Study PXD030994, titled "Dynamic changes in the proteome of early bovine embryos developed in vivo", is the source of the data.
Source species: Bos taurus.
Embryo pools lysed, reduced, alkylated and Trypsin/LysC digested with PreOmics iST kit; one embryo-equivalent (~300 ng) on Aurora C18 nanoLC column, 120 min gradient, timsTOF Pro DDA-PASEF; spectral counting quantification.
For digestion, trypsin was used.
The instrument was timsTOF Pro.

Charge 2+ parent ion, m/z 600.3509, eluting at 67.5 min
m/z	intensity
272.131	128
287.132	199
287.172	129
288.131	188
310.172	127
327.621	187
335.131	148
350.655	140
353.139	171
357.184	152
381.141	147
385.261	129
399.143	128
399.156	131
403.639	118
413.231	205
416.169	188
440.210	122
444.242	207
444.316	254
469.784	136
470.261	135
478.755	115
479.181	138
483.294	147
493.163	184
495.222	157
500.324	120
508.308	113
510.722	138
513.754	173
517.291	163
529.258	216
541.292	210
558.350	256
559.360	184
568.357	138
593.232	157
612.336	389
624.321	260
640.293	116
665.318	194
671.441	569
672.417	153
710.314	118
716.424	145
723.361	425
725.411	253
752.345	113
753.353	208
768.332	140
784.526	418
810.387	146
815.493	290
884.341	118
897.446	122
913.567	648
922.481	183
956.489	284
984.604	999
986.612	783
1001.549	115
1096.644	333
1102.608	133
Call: SQAEIINAILK
Certainty: 0.99
Also possible: n/a
Mods: none
Molecular formula: C53H94N14O17
Theoretical neutral mass: 1198.6921 Da
Mass error: -4.1 ppm
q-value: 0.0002
Precursor neutral mass: 1198.687 Da
What each peak is: 444.32 is y_4; 671.44 is y_6; 784.53 is y_7; 913.57 is y_8; 984.60 is y_9; 287.13 is b_3; 529.26 is b_5; 810.39 is b_8-17; 470.26 is int EIIN